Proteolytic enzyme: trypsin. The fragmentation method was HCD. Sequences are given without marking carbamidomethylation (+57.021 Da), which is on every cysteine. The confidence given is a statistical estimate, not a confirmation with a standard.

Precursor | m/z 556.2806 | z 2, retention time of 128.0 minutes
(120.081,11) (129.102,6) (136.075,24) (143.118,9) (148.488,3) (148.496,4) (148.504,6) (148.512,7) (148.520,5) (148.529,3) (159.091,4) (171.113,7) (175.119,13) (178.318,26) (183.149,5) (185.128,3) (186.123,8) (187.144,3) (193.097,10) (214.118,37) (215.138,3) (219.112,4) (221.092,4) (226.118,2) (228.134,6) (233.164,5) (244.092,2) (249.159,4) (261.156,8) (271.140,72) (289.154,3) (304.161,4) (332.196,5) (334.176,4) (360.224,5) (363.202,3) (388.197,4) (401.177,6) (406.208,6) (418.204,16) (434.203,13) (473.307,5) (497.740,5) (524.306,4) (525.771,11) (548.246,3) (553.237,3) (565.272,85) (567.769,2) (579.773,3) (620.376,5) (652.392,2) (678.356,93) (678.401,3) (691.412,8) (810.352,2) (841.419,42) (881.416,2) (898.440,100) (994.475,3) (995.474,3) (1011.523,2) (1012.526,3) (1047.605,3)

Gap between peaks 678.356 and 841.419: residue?
The distance between the peaks is 163.063, which fits the residue mass of tyrosine (Y), 163.063.

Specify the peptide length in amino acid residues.
9 residues long.

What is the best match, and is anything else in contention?
(carb)-GLGYLFNER
Probability correct: 90%

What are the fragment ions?
120.08	imm F
136.08	imm Y
143.12	int(LG-28)
171.11	int(LG)
175.12	y(1)
186.12	a(2)
193.10	int(GY-28)
214.12	b(2)
221.09	int(GY)
244.09	int(NE)
271.14	b(3)
304.16	y(2)
334.18	int(LGY)
401.18	y(3)-17
406.21	a(4)
418.20	y(3)
434.20	b(4)
548.25	y(4)-17
565.27	y(4)
678.36	y(5)
841.42	y(6)
881.42	y(7)-17
898.44	y(7)
1011.52	y(8)
1012.53	y(8) isotope

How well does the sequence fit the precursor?
m/z (calc) = 556.2802; error = +0.8 ppm.

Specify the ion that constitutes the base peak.
Peak at m/z 898.440, assigned y(7): the last 7 residues (GYLFNER), charge 1+.

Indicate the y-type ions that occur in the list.
y1, y2, y3, y4, y5, y6, y7 and y8.

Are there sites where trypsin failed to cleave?
There are none.